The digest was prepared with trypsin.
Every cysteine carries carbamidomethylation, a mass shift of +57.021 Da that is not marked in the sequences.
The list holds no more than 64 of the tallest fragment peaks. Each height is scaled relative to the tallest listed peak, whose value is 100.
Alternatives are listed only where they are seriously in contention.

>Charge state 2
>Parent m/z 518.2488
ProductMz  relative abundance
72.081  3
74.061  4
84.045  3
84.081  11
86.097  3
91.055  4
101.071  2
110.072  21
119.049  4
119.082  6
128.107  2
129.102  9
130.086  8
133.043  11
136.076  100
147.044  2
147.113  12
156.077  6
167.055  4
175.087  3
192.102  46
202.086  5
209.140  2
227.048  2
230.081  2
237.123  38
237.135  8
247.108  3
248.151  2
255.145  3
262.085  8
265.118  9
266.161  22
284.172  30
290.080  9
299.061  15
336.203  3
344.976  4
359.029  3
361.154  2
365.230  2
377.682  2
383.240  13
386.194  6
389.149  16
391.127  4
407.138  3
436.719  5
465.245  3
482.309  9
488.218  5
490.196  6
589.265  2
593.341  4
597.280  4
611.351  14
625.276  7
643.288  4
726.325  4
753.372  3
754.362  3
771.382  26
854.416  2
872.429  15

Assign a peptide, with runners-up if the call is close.
- YTCEVVHK (confident, 99%)

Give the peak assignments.
y1 147.11, y2 284.17, y3 383.24, y4 482.31, y5 611.35, y6 771.38, y6^2 386.19, y7 872.43, y7^2 436.72, b2 265.12, y1-18 129.10, y1-17 130.09, y2-18 266.16, y3-18 365.23, y5-18 593.34, y6-18 753.37, y6-17 754.36, y6-17^2 377.68, y7-18 854.42, b2-18 247.11, b3-18 407.14, a2 237.12, internal VH-28 209.14, internal VH 237.14, internal TC 262.09, internal CE 290.08, internal VVH 336.20, internal CEV 389.15, internal TCE 391.13, internal EVVH 465.25, internal CEVV 488.22, internal TCEV 490.20, V immonium 72.08, T immonium 74.06, E-18 immonium 84.05, K-17 immonium 84.08, H immonium 110.07, C(cam) immonium 133.04, Y immonium 136.08

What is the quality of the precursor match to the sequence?
Calc. m/z 518.2500, error -2.4 ppm.

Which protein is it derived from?
Ig kappa chain C region, A allele (P01836), residues 84 to 91; it is shared, with other genes numbering 4.